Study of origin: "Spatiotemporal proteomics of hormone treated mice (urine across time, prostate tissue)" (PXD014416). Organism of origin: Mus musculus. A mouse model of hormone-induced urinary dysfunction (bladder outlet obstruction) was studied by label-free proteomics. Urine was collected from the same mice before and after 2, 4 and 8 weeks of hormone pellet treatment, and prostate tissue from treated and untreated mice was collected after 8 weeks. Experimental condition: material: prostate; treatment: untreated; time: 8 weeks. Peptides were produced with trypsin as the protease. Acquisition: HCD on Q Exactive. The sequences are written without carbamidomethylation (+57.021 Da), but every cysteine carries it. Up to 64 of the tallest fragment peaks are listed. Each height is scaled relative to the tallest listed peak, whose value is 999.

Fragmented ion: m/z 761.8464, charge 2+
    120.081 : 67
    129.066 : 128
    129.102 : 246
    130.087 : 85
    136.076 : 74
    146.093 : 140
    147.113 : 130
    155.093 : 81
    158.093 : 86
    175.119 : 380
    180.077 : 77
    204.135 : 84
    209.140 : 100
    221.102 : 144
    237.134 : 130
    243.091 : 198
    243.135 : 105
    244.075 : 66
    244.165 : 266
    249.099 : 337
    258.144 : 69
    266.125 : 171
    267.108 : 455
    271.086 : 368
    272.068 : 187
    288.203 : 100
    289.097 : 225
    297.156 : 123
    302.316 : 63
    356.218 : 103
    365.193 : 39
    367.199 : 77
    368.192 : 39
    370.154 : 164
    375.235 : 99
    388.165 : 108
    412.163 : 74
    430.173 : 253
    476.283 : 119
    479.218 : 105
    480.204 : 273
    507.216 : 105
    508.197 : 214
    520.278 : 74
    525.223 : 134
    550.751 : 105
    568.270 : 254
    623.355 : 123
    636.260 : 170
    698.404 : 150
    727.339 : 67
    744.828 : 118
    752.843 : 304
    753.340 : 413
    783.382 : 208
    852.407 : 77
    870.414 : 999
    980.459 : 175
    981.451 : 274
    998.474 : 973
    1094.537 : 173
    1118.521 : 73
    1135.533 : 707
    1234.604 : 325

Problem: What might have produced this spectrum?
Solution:
1) QCVHQSCFTSLR - 0.99

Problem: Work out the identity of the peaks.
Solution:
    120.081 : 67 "Imm-F"
    129.066 : 128 "unassigned"
    129.102 : 246 "unassigned"
    130.087 : 85 "unassigned"
    136.076 : 74 "unassigned"
    146.093 : 140 "unassigned"
    147.113 : 130 "unassigned"
    155.093 : 81 "unassigned"
    158.093 : 86 "y1-NH3"
    175.119 : 380 "y1"
    180.077 : 77 "unassigned"
    204.135 : 84 "unassigned"
    209.140 : 100 "internal VH-CO"
    221.102 : 144 "unassigned"
    237.134 : 130 "internal VH"
    243.091 : 198 "unassigned"
    243.135 : 105 "unassigned"
    244.075 : 66 "unassigned"
    244.165 : 266 "unassigned"
    249.099 : 337 "unassigned"
    258.144 : 69 "unassigned"
    266.125 : 171 "internal HQ"
    267.108 : 455 "unassigned"
    271.086 : 368 "b2-H2O"
    272.068 : 187 "b2-NH3"
    288.203 : 100 "y2"
    289.097 : 225 "b2"
    297.156 : 123 "unassigned"
    302.316 : 63 "unassigned"
    356.218 : 103 "unassigned"
    365.193 : 39 "internal VHQ"
    367.199 : 77 "unassigned"
    368.192 : 39 "unassigned"
    370.154 : 164 "b3-H2O"
    375.235 : 99 "y3"
    388.165 : 108 "b3"
    412.163 : 74 "unassigned"
    430.173 : 253 "unassigned"
    476.283 : 119 "y4"
    479.218 : 105 "unassigned"
    480.204 : 273 "unassigned"
    507.216 : 105 "b4-H2O"
    508.197 : 214 "b4-NH3"
    520.278 : 74 "unassigned"
    525.223 : 134 "b4"
    550.751 : 105 "unassigned"
    568.270 : 254 "y9++"
    623.355 : 123 "y5"
    636.260 : 170 "b5-NH3"
    698.404 : 150 "unassigned"
    727.339 : 67 "unassigned"
    744.828 : 118 "unassigned"
    752.843 : 304 "precursor-H2O++"
    753.340 : 413 "precursor-NH3++"
    783.382 : 208 "y6"
    852.407 : 77 "y7-H2O"
    870.414 : 999 "y7"
    980.459 : 175 "y8-H2O"
    981.451 : 274 "y8-NH3"
    998.474 : 973 "y8"
    1094.537 : 173 "unassigned"
    1118.521 : 73 "unassigned"
    1135.533 : 707 "y9"
    1234.604 : 325 "y10"

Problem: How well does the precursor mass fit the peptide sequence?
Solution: Expected m/z 761.8481; deviation -2.2 ppm.

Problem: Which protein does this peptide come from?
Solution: Microfibrillar-associated protein 5 (Mfap5, Q9QZJ6), residues 94 to 105.